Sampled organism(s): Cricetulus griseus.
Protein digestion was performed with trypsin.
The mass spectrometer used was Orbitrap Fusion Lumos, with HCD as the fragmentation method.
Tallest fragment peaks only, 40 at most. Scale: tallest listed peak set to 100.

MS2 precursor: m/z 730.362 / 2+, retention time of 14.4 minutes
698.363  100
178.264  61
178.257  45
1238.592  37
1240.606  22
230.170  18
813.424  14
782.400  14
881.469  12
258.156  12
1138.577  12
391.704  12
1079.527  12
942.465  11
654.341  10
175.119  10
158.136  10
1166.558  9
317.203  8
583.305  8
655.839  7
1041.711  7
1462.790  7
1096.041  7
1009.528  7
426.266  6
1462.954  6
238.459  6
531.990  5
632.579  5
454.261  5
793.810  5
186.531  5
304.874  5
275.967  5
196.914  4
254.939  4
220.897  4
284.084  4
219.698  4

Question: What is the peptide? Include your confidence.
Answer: (tmt)-SHEAQVQEM(ox)R (0.99)

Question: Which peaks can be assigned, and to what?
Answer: 175.119 is y1, 230.170 is whole tag, 258.156 is y2-CH4SO, 317.203 is b1, 391.704 is b5(2+), 426.266 is a2, 454.261 is b2, 583.305 is b3, 654.341 is b4, 698.363 is prec-CH4SO(2+), 782.400 is b5, 813.424 is y7-CH4SO, 881.469 is b6, 942.465 is y8-CH4SO, 1009.528 is b7, 1079.527 is y9-CH4SO, 1138.577 is b8